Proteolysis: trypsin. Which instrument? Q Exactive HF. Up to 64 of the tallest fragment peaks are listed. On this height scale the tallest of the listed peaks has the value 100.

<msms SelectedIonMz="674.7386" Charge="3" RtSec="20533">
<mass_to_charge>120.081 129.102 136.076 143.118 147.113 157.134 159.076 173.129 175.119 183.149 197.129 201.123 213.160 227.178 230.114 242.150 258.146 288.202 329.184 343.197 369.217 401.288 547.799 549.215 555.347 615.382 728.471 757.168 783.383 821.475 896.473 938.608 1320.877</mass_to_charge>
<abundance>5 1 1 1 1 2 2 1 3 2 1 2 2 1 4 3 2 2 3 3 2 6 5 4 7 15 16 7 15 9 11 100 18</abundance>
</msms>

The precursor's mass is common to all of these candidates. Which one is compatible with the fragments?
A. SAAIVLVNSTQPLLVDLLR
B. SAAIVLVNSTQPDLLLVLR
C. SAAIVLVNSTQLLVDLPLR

Which one? A, SAAIVLVNSTQPLLVDLLR. How many b and y ions does each candidate match? 10 for A, 7 for B and 7 for C.

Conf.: 99%
Fragment assignments: 159.076 -> b2 | 175.119 -> y1 | 213.160 -> internal IV | 227.178 -> internal LL | 230.114 -> b3 | 288.202 -> y2 | 343.197 -> b4 | 401.288 -> y3 | 555.347 -> b6 | 615.382 -> y5 | 728.471 -> y6 | 938.608 -> y8